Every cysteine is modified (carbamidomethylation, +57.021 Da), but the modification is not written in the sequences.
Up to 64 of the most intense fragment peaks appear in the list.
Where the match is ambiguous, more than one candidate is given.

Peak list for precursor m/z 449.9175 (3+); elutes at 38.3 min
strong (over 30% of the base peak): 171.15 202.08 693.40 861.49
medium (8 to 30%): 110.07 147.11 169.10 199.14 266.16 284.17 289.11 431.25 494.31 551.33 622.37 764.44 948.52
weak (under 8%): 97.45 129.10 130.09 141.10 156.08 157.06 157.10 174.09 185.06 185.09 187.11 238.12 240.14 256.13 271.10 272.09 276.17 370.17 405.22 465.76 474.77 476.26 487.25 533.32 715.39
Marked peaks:
- y1 +K, 147.11
- y2 +H, 284.17
- y4 +PL, 494.31
- y5 +G, 551.33
- y5^2, 276.17
- y6 +A, 622.37
- y7 +A, 693.40
- y8 +A, 764.44
- y9 +P, 861.49
- y9^2, 431.25
- y10 +S, 948.52
- y10^2, 474.77
- b2 +VV, 199.14
- b5 +SNS, 487.25
- y1-H2O, 129.10
- y1-NH3, 130.09
- y2-H2O, 266.16
- y10-H2O^2, 465.76
- a2, 171.15
- int(PA-CO), 141.10
- int(SP-CO), 157.10
- int(PA), 169.10
- int(SN-CO), 174.09
- int(SP), 185.09
- int(VS), 187.11
- int(SN), 202.08
- int(SPA-H2O), 238.12
- int(PAA), 240.14
- int(SPA), 256.13
- int(SNS-H2O), 271.10
- int(SNS), 289.11
- int(NSPA), 370.17
- int(GPLH), 405.22
- imm H, 110.07
Hits:
- VVSNSPAAAGPLHK (confidence 99%)
Theoretical neutral mass: 1346.7306 Da
Explained intensity: 94%
Bonds covered: 10 of 13
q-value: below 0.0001
Observed mass: 1346.731 Da

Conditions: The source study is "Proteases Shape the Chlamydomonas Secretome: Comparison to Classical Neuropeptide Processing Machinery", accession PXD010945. Derived from Chlamydomonas reinhardtii. Experimental condition: material: soluble secretome of mating gametes; extract: SDS-PAGE gel slice, tryptic digest. Peptides were generated by digestion with trypsin. The mass spectrometer used for acquisition was Orbitrap Fusion.